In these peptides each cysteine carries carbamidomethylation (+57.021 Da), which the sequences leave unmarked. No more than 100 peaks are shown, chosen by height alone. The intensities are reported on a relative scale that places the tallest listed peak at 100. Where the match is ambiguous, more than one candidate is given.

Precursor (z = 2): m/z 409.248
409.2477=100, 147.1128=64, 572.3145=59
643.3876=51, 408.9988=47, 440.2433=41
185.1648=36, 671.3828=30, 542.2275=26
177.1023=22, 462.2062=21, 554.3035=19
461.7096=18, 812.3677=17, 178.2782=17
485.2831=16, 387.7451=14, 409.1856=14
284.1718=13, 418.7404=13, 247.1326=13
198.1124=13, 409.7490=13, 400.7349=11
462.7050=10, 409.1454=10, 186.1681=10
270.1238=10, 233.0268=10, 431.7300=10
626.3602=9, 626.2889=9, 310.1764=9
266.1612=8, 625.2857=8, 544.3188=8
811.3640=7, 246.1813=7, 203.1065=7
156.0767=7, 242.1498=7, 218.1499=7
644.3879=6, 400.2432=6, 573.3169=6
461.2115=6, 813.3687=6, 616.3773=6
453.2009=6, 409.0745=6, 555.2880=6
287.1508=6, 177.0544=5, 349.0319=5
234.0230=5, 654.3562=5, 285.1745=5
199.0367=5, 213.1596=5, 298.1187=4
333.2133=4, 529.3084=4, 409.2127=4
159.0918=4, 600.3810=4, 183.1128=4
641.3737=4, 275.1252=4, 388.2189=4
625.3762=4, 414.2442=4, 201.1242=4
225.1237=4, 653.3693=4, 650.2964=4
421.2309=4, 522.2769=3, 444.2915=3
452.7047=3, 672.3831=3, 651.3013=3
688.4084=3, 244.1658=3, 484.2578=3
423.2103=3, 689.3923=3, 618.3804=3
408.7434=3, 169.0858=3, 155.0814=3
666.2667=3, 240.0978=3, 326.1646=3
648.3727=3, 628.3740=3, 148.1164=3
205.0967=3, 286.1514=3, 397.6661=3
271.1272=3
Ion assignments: 147.1128 (y1), 246.1813 (y2), 333.2133 (y3), 618.3804 (y6), 414.2442 (b3), 485.2831 (b4), 572.3145 (b5), 671.3828 (b6), 554.3035 (b5-H2O), 555.2880 (b5-NH3), 653.3693 (b6-H2O), 654.3562 (b6-NH3), 544.3188 (a5), 643.3876 (a6), 400.2432 (precursor-H2O(2+)), 400.7349 (precursor-NH3(2+)), 409.2477 (precursor(2+)), 148.1164 (y1 iso1), 409.7490 (precursor(2+) iso1), 573.3169 (b5 iso1), 644.3879 (a6 iso1), 672.3831 (b6 iso1)
Peptide matches:
#1 (+43.01)-RTLASVK, 0.80
#2 anything else, 0.20

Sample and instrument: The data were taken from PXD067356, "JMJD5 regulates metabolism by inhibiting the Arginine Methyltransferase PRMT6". Species in the dataset: Homo sapiens and Mus musculus. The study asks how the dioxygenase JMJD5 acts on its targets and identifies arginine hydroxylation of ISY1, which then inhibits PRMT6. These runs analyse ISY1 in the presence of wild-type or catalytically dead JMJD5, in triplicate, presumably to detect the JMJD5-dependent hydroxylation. Sample conditions: genotype: JMJD5 catalytically dead mutant. Protein digestion was performed with trypsin. MS2 spectra: HCD, acquired on Orbitrap Fusion Lumos.